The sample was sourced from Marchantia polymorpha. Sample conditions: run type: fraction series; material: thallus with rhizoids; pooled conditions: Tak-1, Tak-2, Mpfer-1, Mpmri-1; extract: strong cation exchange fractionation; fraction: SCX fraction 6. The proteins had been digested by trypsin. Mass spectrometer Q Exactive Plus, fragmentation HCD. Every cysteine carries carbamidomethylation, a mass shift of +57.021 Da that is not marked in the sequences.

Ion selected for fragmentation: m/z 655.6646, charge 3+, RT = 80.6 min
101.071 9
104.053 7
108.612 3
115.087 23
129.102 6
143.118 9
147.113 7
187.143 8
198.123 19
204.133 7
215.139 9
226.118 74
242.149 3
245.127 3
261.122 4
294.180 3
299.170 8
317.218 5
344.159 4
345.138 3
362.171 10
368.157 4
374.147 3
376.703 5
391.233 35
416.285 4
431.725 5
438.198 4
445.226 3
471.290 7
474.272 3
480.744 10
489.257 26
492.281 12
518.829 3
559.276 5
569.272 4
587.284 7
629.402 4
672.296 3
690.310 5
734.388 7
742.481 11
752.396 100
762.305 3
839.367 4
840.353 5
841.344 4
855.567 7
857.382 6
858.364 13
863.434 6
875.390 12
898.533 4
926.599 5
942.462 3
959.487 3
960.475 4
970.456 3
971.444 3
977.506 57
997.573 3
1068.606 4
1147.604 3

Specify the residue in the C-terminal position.
The residue is lysine (K).

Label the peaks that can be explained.
147.11 is y1 +K, 294.18 is y2 +F, 391.23 is y3 +P, 492.28 is y4 +T, 752.40 is y6 +PY, 376.70 is y6²⁺, 977.51 is y8 +PQ, 489.26 is y8²⁺, 1147.60 is y10 +GI, 215.14 is b2 +LT, 445.23 is b4 +TE, 559.28 is b5 +N, 690.31 is b6 +M, 875.39 is b8 +QG, 129.10 is y1-H2O, 474.27 is y4-H2O, 734.39 is y6-H2O, 863.43 is y7-NH3, 431.73 is y7-H2O²⁺, 959.49 is y8-H2O, 960.48 is y8-NH3, 480.74 is y8-NH3²⁺, 672.30 is b6-H2O, 857.38 is b8-H2O, 858.36 is b8-NH3, 970.46 is b9-H2O, 971.44 is b9-NH3, 187.14 is a2, 198.12 is internal-PQ-CO, 226.12 is internal-PQ, 245.13 is internal-PF, 261.12 is internal-PY, 299.17 is internal-QGI, 344.16 is internal-PYT-H2O, 345.14 is internal-TEN, 362.17 is internal-PYT, 374.15 is internal-NMQ, 587.28 is internal-PQPYT, 101.07 is imm. Q, 104.05 is imm. M

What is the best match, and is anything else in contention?
LTTENMQGIPQPYTPFK
Probability correct: 99%
Other possibilities: none close

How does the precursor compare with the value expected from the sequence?
Using the theoretical m/z of 655.6644, one obtains an error of +0.3 ppm.

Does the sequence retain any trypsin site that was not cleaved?
There are none.